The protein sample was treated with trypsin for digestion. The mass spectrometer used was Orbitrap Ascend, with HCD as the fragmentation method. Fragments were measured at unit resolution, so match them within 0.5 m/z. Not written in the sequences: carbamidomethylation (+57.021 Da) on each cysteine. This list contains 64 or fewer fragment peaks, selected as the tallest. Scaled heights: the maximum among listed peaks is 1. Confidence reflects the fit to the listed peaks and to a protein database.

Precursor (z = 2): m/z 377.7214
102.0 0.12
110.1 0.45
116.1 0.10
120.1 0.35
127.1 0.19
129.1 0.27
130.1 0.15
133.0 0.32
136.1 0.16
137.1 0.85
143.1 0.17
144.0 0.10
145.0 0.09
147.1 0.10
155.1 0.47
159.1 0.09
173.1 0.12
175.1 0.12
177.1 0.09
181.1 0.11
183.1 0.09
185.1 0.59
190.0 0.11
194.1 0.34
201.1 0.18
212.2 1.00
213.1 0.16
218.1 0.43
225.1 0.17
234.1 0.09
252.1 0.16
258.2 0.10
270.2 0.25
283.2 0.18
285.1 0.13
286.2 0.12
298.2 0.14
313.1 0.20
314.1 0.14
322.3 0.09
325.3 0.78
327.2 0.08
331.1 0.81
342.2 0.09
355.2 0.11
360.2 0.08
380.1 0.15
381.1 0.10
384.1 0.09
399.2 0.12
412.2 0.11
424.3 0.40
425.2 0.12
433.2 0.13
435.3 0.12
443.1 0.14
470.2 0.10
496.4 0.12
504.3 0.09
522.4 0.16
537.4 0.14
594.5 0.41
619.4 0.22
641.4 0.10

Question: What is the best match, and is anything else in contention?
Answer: CGLVIGK(+8)
Est. probability: 99%

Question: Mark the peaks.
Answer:
| m/z | ion |
|---|---|
| 133.0 | a1 |
| 137.1 | y1-H2O |
| 155.1 | y1 |
| 194.1 | y2-H2O |
| 212.2 | y2 |
| 218.1 | b2 |
| 313.1 | b3-H2O |
| 325.3 | y3 |
| 331.1 | b3 |
| 412.2 | b4-H2O |
| 424.3 | y4 |
| 425.2 | y4 M+1 |
| 537.4 | y5 |
| 594.5 | y6 |

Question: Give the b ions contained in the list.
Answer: b2 and b3.

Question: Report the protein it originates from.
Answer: Far upstream element-binding protein 3 (FUBP3, Q96I24), residues 366 to 372.

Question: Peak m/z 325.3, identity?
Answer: m/z 325.3 is assigned as y3, that is, the last 3 residues (IGK), charge 1+.

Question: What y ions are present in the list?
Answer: y1, y2, y3, y4, y5 and y6.